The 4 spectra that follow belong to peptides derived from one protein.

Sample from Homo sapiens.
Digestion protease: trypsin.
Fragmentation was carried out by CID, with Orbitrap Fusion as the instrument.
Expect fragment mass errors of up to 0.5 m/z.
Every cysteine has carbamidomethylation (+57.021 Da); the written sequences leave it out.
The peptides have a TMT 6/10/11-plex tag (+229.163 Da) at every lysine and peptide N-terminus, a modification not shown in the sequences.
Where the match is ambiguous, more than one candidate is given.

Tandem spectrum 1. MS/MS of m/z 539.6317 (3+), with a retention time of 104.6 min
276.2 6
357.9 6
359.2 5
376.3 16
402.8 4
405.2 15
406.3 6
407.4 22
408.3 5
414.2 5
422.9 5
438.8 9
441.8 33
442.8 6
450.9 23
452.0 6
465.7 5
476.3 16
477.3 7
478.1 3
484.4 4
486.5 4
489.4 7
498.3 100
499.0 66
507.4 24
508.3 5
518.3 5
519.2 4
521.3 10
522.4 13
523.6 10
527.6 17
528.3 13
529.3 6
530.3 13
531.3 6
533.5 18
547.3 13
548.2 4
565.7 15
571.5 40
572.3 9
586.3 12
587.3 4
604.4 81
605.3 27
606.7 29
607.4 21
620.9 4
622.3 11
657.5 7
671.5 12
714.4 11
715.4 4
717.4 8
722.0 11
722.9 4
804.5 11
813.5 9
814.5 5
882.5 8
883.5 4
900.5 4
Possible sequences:
- DAGLQVSLGAAETR 99%
Interpreted peaks: 498.3 is b_8-H2O^2, 604.4 is y_6, 571.5 is b_10^2, 441.8 is b_7-H2O^2, 605.3 is y_6 13C, 507.4 is b_8^2 or y_10-H2O^2, 450.9 is b_7^2, 476.3 is y_4, 405.2 is y_3, 547.3 is y_5, 530.3 is y_5-NH3, 671.5 is b_12^2, 586.3 is b_4 or y_6-H2O, 714.4 is b_5, 722.0 is b_13^2, 804.5 is y_8, 813.5 is b_6, 882.5 is b_7-H2O, 717.4 is y_7, 276.2 is y_2, 531.3 is y_5-NH3 13C, 406.3 is y_3 13C, 814.5 is b_6 13C, 359.2 is y_7^2, 402.8 is y_8^2, 715.4 is b_5 13C, 548.2 is y_5 13C, 900.5 is b_7

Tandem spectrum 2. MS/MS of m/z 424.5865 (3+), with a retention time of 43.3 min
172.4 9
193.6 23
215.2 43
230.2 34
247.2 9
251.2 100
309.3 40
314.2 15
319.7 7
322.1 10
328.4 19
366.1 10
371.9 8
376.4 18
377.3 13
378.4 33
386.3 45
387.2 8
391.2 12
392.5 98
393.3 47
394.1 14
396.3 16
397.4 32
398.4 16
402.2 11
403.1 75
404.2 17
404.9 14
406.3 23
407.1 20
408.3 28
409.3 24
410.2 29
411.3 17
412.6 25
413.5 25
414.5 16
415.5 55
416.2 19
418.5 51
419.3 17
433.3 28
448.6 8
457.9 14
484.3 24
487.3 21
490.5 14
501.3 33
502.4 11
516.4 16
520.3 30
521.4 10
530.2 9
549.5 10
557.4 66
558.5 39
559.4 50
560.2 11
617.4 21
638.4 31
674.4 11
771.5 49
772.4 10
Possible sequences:
- RDPGPSGK 99%
Interpreted peaks: 251.2 is b_2^2, 771.5 is y_6, 386.3 is b_1 or y_6^2, 309.3 is y_4^2, 501.3 is b_2, 520.3 is y_3, 433.3 is y_2, 484.3 is b_2-NH3, 617.4 is y_4, 328.4 is b_4^2, 376.4 is y_1, 674.4 is y_5, 521.4 is y_3 13C, 772.4 is y_6 13C, 448.6 is b_7^2

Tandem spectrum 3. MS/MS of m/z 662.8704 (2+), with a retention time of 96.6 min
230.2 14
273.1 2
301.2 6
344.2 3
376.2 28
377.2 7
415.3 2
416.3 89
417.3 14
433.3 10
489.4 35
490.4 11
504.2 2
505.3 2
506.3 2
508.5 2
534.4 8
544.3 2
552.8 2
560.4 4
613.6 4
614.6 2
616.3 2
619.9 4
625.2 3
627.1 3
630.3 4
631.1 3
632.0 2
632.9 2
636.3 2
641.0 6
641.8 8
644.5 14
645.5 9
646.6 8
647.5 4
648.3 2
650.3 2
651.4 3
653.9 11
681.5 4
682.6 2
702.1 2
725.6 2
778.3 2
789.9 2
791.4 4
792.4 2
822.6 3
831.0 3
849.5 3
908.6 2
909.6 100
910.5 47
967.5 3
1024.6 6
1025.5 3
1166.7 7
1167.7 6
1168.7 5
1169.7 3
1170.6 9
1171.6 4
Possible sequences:
- ADPMFTGK 99%
Interpreted peaks: 909.6 is y_6, 416.3 is b_2, 910.5 is y_6 13C, 376.2 is y_1, 417.3 is b_2 13C, 644.5 is b_4, 653.9 is prec-H2O^2, 433.3 is y_2, 534.4 is y_3, 377.2 is y_1 13C, 301.2 is b_1, 1024.6 is y_7, 681.5 is y_4, 791.4 is b_5, 1025.5 is y_7 13C, 792.4 is b_5 13C, 682.6 is y_4 13C, 415.3 is y_2-H2O

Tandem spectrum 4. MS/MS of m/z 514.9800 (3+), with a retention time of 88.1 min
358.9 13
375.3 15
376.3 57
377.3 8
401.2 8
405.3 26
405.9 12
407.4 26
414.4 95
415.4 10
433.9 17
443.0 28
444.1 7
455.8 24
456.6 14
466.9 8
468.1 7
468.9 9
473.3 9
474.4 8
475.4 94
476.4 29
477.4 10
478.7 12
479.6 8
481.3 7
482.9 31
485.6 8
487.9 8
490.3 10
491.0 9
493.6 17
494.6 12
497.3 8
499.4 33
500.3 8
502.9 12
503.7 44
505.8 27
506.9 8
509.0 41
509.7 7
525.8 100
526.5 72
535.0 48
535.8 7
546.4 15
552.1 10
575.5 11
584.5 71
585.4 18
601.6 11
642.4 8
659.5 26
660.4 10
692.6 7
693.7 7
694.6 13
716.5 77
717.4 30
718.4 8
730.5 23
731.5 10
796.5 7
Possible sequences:
- SLGTAGPPSAVK 99%
Interpreted peaks: 414.4 is y_6^2, 475.4 is y_2, 716.5 is b_6, 584.5 is b_11^2, 376.3 is y_1, 535.0 is b_10^2, 509.0 is prec-H2O^3, 499.4 is b_9^2, 717.4 is b_6 13C, 476.4 is y_2 13C, 443.0 is y_7^2, 407.4 is b_7^2, 659.5 is b_5, 455.8 is b_8^2, 730.5 is y_5, 546.4 is y_3, 358.9 is b_6^2, 660.4 is b_5 13C, 731.5 is y_5 13C, 377.3 is y_1 13C

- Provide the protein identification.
  G protein-regulated inducer of neurite outgrowth 1 (GPRIN1, Q7Z2K8).

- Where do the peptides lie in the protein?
  ADPMFTGK (177-184), RDPGPSGK (289-296), SLGTAGPPSAVK (499-510), DAGLQVSLGAAETR (856-869).

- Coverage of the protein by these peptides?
  The peptides include 42 of the 1008 residues of the protein (4%).